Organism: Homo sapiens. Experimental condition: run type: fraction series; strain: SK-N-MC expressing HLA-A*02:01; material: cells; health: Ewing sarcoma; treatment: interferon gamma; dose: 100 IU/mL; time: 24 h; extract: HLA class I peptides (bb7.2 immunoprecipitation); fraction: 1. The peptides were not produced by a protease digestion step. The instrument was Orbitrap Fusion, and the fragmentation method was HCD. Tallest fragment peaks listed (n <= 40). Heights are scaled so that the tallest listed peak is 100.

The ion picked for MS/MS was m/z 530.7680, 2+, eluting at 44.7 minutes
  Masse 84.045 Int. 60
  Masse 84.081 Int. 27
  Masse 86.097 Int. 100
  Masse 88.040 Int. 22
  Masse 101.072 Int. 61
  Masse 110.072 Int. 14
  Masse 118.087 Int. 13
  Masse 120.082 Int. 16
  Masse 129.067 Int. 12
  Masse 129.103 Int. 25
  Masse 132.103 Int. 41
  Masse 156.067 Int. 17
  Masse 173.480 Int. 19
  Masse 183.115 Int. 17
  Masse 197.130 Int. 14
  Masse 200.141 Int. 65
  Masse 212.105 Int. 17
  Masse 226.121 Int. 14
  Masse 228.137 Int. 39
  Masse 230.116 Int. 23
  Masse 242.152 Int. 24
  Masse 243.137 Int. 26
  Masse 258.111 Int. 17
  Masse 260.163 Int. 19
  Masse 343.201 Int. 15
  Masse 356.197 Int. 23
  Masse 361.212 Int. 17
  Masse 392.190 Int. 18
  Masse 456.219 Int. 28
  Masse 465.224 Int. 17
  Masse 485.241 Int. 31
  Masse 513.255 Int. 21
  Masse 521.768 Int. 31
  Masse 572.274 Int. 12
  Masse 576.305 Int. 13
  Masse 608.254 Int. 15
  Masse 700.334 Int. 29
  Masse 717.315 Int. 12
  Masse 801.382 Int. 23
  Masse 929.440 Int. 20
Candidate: NLQESQTQL
How sure: 0.99
Elemental formula: C43H73N13O18 | Calculated mass: 1059.5197 Da | Mass error: +1.7 ppm | Share of listed intensity explained: 69% | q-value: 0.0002 | From protein: Protein bicaudal D homolog 1 (BICD1, Q96G01) | Taxon: Homo sapiens
Fragment matches: y1 132.103; y2 260.163; y3 361.212; y5 576.305; b2 228.137; b3 356.197; b4 485.241; b5 572.274; b6 700.334; b7 801.382; b8 929.440; y2-H2O 242.152; y2-NH3 243.137; y3-H2O 343.201; a2 200.141; parent-H2O++ 521.768; int. QT-H2O 212.105; int. QT 230.116; int. QE 258.111; Imm-E-H2O 84.045; Imm-L/I 86.097; Imm-Q 101.072